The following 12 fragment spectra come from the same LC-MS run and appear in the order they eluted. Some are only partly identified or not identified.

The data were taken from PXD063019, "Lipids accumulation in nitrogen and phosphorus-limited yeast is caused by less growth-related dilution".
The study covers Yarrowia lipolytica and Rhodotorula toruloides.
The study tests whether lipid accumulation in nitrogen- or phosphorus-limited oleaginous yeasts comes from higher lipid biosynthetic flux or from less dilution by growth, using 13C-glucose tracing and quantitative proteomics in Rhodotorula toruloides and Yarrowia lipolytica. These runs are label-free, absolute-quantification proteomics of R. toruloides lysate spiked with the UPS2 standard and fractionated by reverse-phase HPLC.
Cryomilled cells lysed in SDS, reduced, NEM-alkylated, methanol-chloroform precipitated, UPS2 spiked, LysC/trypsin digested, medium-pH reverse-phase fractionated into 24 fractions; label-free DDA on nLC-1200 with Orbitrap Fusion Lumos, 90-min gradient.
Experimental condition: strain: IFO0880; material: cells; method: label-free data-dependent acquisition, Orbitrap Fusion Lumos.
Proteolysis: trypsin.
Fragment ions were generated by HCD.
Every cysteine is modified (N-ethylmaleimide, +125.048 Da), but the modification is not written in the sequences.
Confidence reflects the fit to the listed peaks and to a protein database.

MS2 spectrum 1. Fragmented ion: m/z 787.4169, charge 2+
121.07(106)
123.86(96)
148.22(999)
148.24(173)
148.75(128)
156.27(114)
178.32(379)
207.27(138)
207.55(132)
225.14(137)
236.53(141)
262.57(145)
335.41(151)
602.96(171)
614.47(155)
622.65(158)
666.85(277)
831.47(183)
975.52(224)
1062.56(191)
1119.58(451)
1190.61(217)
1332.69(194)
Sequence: AAVAAAGSGSSGSTPVRK, 90%
PTMs: none | Formula: C64H112N22O24 | Theoretical neutral mass: 1572.8220 Da | Bonds covered: 6 of 17
Ion assignments:
666.85,y15^2
831.47,y8
975.52,y10
1062.56,y11
1119.58,y12
1190.61,y13
1332.69,y15

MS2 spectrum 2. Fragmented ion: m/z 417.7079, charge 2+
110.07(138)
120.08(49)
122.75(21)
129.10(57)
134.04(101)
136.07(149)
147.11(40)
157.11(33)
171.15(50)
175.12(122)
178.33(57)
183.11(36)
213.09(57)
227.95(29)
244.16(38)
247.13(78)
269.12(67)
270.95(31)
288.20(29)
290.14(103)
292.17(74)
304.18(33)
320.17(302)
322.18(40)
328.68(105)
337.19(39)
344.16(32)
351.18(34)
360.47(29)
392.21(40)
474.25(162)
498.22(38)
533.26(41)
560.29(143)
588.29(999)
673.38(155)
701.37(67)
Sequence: RYPGNLD, 85%
PTMs: none | Formula: C36H55N11O12 | Theoretical neutral mass: 833.4032 Da | Bonds covered: 4 of 6
Ion assignments:
134.04,y1
136.07,immonium Y
247.13,y2
269.12,int(PGN)
292.17,a2
320.17,b2
351.18,b6^2
474.25,b4
498.22,y5-NH3
560.29,a5
588.29,b5
673.38,a6
701.37,b6

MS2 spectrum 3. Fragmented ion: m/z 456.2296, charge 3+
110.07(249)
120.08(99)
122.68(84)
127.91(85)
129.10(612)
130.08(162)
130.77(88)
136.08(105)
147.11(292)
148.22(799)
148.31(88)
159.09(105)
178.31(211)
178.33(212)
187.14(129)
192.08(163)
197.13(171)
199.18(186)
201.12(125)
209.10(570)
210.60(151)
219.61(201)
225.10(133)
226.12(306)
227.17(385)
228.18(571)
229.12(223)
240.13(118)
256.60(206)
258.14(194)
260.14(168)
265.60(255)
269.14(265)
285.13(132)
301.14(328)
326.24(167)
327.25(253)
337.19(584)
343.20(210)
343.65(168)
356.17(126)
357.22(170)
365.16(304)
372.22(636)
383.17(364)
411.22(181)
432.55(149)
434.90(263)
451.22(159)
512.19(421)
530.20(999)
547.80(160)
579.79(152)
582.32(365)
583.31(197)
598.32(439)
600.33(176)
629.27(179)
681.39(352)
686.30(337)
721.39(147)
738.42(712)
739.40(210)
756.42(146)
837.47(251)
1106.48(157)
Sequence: AHSSM[Oxidation]VGVD[Dehydrated]LPQK, 85%
PTMs: oxidation on M5 and dehydration on D9 | Formula: C58H95N17O19S | Theoretical neutral mass: 1365.6711 Da | Bonds covered: 9 of 12
Ion assignments:
110.07,immonium H
129.10,y1-H2O
130.08,y1-NH3
147.11,y1
209.10,b2
225.10,int(HS)
226.12,int(PQ)
256.60,b5-H2O^2
258.14,y2-NH3
265.60,b5^2
343.65,b7^2
365.16,b4-H2O
372.22,y3
383.17,b4
432.55,y12^3
434.90,parent-CH4SO^3
512.19,b5-H2O
530.20,b5
579.79,y11^2
582.32,y5
629.27,b6
681.39,y6
686.30,b7
721.39,y7-NH3
738.42,y7

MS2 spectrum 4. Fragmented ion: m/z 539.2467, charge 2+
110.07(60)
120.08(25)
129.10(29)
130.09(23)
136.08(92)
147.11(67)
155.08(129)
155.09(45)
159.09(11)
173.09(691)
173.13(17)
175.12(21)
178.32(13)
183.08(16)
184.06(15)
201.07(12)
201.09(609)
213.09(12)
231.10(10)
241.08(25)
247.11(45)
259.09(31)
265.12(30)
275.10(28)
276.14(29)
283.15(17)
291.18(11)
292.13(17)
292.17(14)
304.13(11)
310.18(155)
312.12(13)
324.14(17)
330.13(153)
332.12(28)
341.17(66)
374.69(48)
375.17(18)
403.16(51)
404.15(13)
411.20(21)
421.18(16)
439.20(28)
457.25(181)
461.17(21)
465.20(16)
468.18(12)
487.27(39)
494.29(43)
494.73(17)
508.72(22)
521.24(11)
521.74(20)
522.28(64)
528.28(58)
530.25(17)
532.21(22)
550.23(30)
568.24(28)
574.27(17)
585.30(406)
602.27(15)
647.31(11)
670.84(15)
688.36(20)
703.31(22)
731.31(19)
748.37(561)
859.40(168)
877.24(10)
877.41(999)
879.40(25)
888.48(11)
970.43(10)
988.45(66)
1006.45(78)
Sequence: AEEYGAFYK, 99%
PTMs: none | Formula: C51H68N10O16 | Theoretical neutral mass: 1076.4815 Da | Bonds covered: 8 of 8
Ion assignments:
120.08,immonium F
129.10,y1-H2O
130.09,y1-NH3
136.08,immonium Y
147.11,y1
173.09,a2
183.08,b2-H2O
201.09,b2
231.10,int(EE-CO)
241.08,int(EE-H2O)
259.09,int(EE)
276.14,int(GAF)
292.13,int(YGA)
292.17,y2-H2O
310.18,y2
312.12,b3-H2O
330.13,b3
374.69,y6^2
439.20,int(YGAF)
457.25,y3
494.73,y8-H2O^2
528.28,y4
532.21,b5-H2O
585.30,y5
748.37,y6
859.40,y7-H2O
877.41,y7
988.45,y8-H2O
1006.45,y8

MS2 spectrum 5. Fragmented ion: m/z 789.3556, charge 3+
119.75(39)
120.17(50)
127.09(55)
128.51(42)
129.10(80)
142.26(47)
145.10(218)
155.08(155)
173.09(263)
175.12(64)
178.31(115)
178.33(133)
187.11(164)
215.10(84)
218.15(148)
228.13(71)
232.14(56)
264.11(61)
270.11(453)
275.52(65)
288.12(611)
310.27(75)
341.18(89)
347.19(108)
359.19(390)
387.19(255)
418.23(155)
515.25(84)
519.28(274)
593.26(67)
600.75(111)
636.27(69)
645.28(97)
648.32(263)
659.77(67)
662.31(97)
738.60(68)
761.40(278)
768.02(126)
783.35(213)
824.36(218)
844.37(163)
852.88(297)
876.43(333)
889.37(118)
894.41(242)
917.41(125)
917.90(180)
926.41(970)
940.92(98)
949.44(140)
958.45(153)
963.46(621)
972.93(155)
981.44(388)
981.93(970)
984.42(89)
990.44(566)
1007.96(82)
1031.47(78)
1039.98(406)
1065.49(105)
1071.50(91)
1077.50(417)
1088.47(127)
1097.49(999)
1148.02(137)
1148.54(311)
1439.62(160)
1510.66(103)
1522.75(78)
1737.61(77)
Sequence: ATDVQFGHAGSM[Oxidation]ANSDLETAEAK, 99%
PTMs: oxidation on M12 | Formula: C97H152N28O39S | Theoretical neutral mass: 2365.0492 Da | Bonds covered: 19 of 22
Ion assignments:
129.10,y1-H2O
145.10,a2
155.08,b2-H2O
173.09,b2
187.11,int(DV-CO)
215.10,int(DV)
218.15,y2
228.13,int(VQ)
270.11,b3-H2O
288.12,b3
347.19,y3
359.19,a4
387.19,b4
418.23,y4
515.25,b5
519.28,y5
600.75,b12-H2O^2
636.27,b13-H2O^2
645.28,b13^2
648.32,y6
662.31,b6
761.40,y7
768.02,parent-CH4SO^3
783.35,parent-H2O^3
824.36,y16^2
844.37,y17-NH3^2
852.88,y17^2
876.43,y8
894.41,y18-CH4SO^2
917.41,y18-H2O^2
917.90,y18-NH3^2
926.41,y18^2
958.45,y19-CH4SO^2
963.46,y9
981.44,y19-H2O^2
981.93,y19-NH3^2
990.44,y19^2
1031.47,y20-NH3^2
1039.98,y20^2
1065.49,y21-CH4SO^2
1077.50,y10
1088.47,y21-H2O^2
1097.49,y21^2
1148.02,y22^2
1148.54,y11
1439.62,y14
1510.66,y15

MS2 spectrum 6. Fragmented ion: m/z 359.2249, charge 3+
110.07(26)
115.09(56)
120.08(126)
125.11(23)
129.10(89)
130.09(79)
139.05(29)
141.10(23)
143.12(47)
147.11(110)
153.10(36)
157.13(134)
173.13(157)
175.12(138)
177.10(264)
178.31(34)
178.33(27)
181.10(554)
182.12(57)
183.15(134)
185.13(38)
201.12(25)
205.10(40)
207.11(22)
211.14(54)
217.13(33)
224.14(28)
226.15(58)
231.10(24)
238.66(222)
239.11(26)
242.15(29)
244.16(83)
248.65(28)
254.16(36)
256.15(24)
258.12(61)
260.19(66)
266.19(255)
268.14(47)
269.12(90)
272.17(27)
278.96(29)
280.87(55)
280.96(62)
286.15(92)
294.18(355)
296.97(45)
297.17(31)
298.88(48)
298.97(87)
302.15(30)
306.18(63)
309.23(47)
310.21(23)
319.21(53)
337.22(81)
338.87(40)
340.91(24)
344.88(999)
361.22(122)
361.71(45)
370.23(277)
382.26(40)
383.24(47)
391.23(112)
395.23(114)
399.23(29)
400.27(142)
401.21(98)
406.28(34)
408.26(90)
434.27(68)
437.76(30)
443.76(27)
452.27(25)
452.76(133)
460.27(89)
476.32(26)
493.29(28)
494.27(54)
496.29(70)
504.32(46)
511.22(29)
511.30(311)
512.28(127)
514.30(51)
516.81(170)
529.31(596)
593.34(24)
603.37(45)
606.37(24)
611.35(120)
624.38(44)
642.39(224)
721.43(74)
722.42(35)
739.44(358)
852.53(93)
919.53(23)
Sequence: unassigned

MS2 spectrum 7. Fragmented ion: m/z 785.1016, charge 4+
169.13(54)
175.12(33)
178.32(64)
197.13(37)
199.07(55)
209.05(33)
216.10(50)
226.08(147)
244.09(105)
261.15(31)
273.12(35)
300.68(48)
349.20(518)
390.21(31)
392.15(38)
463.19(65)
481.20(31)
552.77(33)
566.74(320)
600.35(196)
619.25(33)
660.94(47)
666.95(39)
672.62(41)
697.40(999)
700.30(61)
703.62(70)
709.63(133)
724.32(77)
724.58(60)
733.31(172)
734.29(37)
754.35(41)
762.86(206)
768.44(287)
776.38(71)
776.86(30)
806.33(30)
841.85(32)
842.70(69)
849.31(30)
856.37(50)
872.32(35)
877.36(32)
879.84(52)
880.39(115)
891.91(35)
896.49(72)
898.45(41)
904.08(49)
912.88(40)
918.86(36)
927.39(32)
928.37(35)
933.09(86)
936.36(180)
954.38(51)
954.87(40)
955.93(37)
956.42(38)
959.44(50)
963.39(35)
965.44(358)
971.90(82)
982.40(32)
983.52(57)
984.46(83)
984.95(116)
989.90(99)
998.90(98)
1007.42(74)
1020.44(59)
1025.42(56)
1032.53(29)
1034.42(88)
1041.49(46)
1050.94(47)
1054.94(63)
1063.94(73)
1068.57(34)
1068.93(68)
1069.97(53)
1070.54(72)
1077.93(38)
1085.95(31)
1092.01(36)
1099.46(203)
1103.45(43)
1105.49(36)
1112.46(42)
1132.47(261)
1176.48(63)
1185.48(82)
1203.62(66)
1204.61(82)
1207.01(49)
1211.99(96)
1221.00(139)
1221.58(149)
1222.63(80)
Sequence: ENPSALDNSAVEQATSSDAAASSQAPPLSQR + a calcium ion in place of two protons (+37.947 Da) (site open), 40%
Ion assignments:
175.12,y1
216.10,a2
226.08,b2-H2O
244.09,b2
273.12,int(NSA)
300.68,y5^2
349.20,y6^2
390.21,y3
481.20,b5-H2O
600.35,y5
697.40,y6
724.32,y29^4
724.58,y29^4 iso1
768.44,y7
856.37,y17^2
891.91,y18^2
896.49,y8
955.93,y19^2
982.40,b10-NH3
983.52,y9
1020.44,y20^2
1069.97,y21^2
1105.49,y22^2

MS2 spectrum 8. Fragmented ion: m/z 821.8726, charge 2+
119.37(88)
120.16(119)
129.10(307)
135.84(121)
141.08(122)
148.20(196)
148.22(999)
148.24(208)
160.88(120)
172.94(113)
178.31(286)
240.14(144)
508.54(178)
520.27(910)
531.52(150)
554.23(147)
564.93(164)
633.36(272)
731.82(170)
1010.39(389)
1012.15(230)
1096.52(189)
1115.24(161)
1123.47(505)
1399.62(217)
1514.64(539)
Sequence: KN[Deamidated]GMDYNADIPFEK, 90%
PTMs: deamidation on N2 | Formula: C72H107N17O25S | Theoretical neutral mass: 1641.7345 Da | Bonds covered: 5 of 13
Ion assignments:
129.10,y1-H2O
520.27,y4
633.36,y5
1010.39,b9
1096.52,y9
1123.47,b10
1399.62,y12
1514.64,y13

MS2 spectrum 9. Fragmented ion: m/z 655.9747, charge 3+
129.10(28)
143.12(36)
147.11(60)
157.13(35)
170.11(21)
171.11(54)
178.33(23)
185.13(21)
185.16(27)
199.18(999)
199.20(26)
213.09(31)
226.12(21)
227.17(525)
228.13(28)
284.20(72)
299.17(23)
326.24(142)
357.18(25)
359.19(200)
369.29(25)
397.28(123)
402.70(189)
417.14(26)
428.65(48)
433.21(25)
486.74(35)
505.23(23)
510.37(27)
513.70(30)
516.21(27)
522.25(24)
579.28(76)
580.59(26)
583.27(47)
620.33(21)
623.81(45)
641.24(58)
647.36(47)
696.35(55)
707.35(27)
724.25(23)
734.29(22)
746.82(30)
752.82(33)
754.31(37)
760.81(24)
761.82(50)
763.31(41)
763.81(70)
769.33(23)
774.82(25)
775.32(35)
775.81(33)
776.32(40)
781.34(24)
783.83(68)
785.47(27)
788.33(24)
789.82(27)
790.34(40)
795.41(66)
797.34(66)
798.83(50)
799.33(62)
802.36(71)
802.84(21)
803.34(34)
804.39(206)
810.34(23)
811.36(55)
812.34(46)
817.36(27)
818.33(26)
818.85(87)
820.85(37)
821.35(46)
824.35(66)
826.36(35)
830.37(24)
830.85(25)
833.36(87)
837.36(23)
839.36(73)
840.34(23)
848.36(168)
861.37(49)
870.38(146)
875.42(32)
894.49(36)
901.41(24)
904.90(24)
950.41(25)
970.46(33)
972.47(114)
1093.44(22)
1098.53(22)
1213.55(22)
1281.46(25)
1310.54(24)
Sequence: LIVALNSTEPAPQGYPDK + an iron(III) ion in place of three protons (+52.911 Da) (site open), 90%
Ion assignments:
129.10,y1-H2O
143.12,int(VA-CO)
147.11,y1
157.13,int(AL-CO)
171.11,int(VA)
185.13,int(AL)
199.18,a2
213.09,int(PD)
226.12,int(PQ)
227.17,b2
228.13,int(LN)
284.20,int(IVA)
299.17,int(ALN)
326.24,b3
359.19,y3
369.29,a4
397.28,b4
402.70,y7^2
486.74,y9^2
505.23,y4-NH3
510.37,b5
522.25,y4
579.28,y5
580.59,y16^3
776.32,y14-H2O^2
804.39,y7
820.85,y15^2
821.35,y15^2 iso1
861.37,y16-H2O^2
870.38,y16^2
875.42,y8
972.47,y9

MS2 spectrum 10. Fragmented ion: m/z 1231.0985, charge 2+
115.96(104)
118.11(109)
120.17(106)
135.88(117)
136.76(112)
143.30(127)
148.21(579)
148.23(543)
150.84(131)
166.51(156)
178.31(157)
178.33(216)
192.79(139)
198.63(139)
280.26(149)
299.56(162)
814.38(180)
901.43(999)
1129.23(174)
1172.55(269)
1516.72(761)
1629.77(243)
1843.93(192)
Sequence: STGADSVTLISTGVEAAPGADEGVEK, 60%
Ion assignments:
814.38,b9-H2O
901.43,y9
1172.55,y12
1516.72,y16
1629.77,y17
1843.93,y19

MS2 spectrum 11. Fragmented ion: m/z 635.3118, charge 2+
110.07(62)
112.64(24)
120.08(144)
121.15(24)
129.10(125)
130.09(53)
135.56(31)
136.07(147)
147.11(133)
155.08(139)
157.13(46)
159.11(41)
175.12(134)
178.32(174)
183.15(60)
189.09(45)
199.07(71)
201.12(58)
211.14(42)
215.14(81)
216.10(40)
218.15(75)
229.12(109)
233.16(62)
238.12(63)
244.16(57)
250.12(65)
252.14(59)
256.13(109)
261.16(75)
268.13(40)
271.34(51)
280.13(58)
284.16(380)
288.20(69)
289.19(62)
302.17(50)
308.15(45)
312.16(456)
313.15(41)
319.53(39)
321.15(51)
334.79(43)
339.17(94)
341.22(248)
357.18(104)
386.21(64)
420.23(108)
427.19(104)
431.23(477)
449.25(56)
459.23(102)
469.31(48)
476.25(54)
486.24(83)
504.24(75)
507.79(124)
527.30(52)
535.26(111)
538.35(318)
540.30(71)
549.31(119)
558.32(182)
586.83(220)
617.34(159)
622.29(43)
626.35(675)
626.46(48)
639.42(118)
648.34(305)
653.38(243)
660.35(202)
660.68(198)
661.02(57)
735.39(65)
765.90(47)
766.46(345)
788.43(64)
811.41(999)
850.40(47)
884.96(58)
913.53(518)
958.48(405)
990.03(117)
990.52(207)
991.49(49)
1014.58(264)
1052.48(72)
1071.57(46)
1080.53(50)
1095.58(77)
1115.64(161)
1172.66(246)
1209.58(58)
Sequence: T[Dehydrated]DIFYLDMAAK, 50% / TD[Dehydrated]IFYLDMAAK, 40%
Ion assignments for the first candidate:
120.08,immonium F
129.10,y1-H2O
130.09,y1-NH3
136.07,immonium Y
147.11,y1
199.07,b2
201.12,y2-NH3
218.15,y2
268.13,y5^2
284.16,a3
289.19,y3
312.16,b3
420.23,y4
431.23,a4
459.23,b4
535.26,y5
622.29,b5
648.34,y6
735.39,b6
811.41,y7
850.40,b7
958.48,y8
1052.48,b9
1071.57,y9

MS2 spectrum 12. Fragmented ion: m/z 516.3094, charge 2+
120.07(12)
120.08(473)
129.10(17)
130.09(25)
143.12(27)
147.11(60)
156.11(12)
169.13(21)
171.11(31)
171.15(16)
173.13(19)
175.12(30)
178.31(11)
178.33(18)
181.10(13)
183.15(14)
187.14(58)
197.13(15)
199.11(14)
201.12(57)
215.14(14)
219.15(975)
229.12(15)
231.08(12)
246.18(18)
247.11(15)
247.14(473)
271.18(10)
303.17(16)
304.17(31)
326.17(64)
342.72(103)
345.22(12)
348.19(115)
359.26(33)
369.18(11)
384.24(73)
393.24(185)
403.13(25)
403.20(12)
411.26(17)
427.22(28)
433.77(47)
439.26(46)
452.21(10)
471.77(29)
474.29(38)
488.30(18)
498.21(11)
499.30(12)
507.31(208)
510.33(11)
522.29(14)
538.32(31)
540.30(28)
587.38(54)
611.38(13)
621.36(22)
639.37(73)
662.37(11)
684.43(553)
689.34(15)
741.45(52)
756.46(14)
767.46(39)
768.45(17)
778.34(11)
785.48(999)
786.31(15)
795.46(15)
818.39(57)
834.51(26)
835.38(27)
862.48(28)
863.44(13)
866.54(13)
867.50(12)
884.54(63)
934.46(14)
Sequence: FVTPLDLVK, 99%
PTMs: none | Formula: C50H82N10O13 | Theoretical neutral mass: 1030.6063 Da | Bonds covered: 8 of 8
Ion assignments:
120.08,immonium F
129.10,y1-H2O
130.09,y1-NH3
147.11,y1
171.11,int(TP-CO)
173.13,int(VT-CO)
181.10,int(TP-H2O)
199.11,int(TP)
201.12,int(VT)
219.15,a2
229.12,int(LD)
246.18,y2
247.14,b2
326.17,int(PLD)
342.72,y6^2
348.19,b3
359.26,y3
384.24,y7-H2O^2
393.24,y7^2
411.26,int(VTPL)
427.22,int(TPLD)
433.77,y8-H2O^2
439.26,int(PLDL)
474.29,y4
507.31,parent-H2O^2
538.32,int(PLDLV)
587.38,y5
684.43,y6
767.46,y7-H2O
768.45,y7-NH3
785.48,y7
867.50,b8-H2O
884.54,y8